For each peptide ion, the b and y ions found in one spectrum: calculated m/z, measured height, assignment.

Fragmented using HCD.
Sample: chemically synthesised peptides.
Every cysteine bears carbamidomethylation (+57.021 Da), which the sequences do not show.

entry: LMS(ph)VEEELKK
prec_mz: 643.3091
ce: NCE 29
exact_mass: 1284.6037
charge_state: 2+
m/z	abundance	Annotation
775.420	100	y6
1041.486	86	y8
245.132	47	b2
874.488	47	y7
147.113	43	y1
646.377	37	y5
275.208	27	y2
521.247	25	y8++
388.292	22	y3
412.130	20	b3
517.334	20	y4
586.767	17	y9++
1172.527	8	y9
388.213	4	y6++
437.748	4	y7++
640.241	4	b5
898.326	4	b7

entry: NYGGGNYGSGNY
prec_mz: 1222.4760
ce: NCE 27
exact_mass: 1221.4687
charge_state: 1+
m/z	abundance	Annotation
660.262	100	y6
726.284	97	b7
449.178	72	b5
945.370	58	y10
563.221	45	b6
497.199	41	y5
278.114	33	b2
927.359	32	b10
783.306	29	b8
870.338	26	b9
335.135	22	b3
1108.433	22	y11
392.156	21	b4
1041.402	21	b11
774.305	18	y7
440.178	15	y4
888.348	15	y9
831.327	13	y8
296.124	12	y2
353.146	8	y3
182.081	3	y1

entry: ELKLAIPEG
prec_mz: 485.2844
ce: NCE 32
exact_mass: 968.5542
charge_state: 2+
m/z	abundance	Annotation
302.135	100	y3
668.434	31	b6
555.350	23	b5
484.313	6	b4
205.082	5	y2
415.219	5	y4
727.435	5	y7

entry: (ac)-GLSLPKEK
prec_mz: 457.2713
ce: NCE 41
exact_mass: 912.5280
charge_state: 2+
m/z	abundance	Annotation
501.303	100	y4
213.123	36	b2
276.155	34	y2
404.250	17	y3
701.419	17	y6
300.155	15	b3
614.387	10	y5
147.113	9	y1
251.155	4	y4++
307.697	1	y5++

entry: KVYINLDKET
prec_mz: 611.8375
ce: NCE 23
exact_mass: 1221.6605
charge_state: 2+
m/z	abundance	Annotation
552.308	100	b9++
995.504	38	y8
846.472	19	b7
974.567	18	b8
1094.573	15	y9
719.357	14	y6
377.203	13	y3
228.171	12	b2
504.318	9	b4
832.441	8	y7
605.314	7	y5
249.108	6	y2
492.230	6	y4
731.445	6	b6
391.234	5	b3
120.066	3	y1
618.361	3	b5
1103.609	2	b9

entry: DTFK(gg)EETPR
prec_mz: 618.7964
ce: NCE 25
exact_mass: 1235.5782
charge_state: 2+
m/z	abundance	Annotation
510.759	100	y7++
631.305	83	y5
873.442	53	y6
272.172	47	y2
373.219	32	y3
502.262	32	y4
561.283	26	y8++
437.225	24	y6++
1020.511	24	y7
606.288	21	b4
965.421	19	b7
217.082	12	b2
864.373	11	b6
735.331	9	b5
175.119	3	y1
364.150	2	b3

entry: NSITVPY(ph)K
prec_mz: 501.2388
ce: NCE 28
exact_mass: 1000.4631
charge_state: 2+
m/z	abundance	Annotation
487.195	100	y3
687.311	45	y5
202.082	17	b2
586.264	17	y4
800.395	15	y6
315.166	11	b3
390.142	8	y2
147.113	3	y1
416.214	2	b4
887.427	2	y7